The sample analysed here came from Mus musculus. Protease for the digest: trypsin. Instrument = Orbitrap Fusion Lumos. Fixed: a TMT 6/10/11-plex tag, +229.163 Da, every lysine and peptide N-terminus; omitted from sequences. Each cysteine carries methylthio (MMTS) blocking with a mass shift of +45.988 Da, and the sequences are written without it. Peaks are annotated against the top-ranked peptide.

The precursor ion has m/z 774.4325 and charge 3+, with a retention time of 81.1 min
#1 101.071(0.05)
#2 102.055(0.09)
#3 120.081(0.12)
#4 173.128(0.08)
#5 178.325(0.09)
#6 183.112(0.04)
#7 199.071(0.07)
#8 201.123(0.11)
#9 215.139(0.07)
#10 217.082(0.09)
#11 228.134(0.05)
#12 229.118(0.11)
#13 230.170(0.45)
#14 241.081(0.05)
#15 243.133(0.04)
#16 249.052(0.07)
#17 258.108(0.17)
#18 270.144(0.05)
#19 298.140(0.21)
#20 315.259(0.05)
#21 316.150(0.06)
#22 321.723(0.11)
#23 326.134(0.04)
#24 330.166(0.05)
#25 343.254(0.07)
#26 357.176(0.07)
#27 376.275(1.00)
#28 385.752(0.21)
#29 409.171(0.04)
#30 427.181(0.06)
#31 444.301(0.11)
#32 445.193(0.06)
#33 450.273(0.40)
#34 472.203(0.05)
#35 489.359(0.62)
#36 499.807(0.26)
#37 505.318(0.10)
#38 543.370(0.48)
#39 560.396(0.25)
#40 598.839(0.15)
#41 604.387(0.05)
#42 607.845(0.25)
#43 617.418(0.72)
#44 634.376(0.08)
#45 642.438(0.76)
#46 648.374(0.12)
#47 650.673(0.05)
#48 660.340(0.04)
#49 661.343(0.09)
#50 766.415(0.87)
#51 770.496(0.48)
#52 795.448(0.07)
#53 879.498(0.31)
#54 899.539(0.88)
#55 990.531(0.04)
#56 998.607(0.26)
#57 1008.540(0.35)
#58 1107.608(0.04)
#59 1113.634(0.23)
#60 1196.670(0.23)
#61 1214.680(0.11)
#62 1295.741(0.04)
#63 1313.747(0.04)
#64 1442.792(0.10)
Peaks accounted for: y1 at 376.275; y2 at 489.359; y3 at 560.396; y4 at 617.418; y5 at 766.415; y6 at 879.498; y7 at 1008.540; y8 at 1107.608; b1 at 343.254; b2 at 444.301; b3 at 543.370; b4 at 642.438; b5 at 770.496; b6 at 899.539; b7 at 998.607; b8 at 1113.634; b9 at 1214.680; b10 at 1313.747; b11 at 1442.792; y7-H2O at 990.531; b9-H2O at 1196.670; b10-H2O at 1295.741; a1 at 315.259; internal TV-CO at 173.128; internal TV-H2O at 183.112; internal DT-H2O at 199.071; internal TV at 201.123; internal EI-CO at 215.139; internal DT at 217.082; internal VQ at 228.134; internal EV at 229.118; internal EI at 243.133; internal QE at 258.108; internal VDT-H2O at 298.140; internal VDT at 316.150; internal TVE at 330.166; internal VQE at 357.176; internal EVDT at 445.193; internal QEVD at 472.203; imm(Q) at 101.071; imm(E) at 102.055; cleaved tag at 230.170
Possible identities:
* ITVVQEVDTVEICGALK: 99%
Chemical formula: C96[13C]8H179N21[15N]2O31S2
Calculated mass: 2320.2788 Da
Precursor mass error: -1.3 ppm
Matched intensity: 80%
Bond coverage: 16 of 16
Taxon: Mus musculus
Measured neutral mass: 2320.276 Da
Order not shown by the fragments: none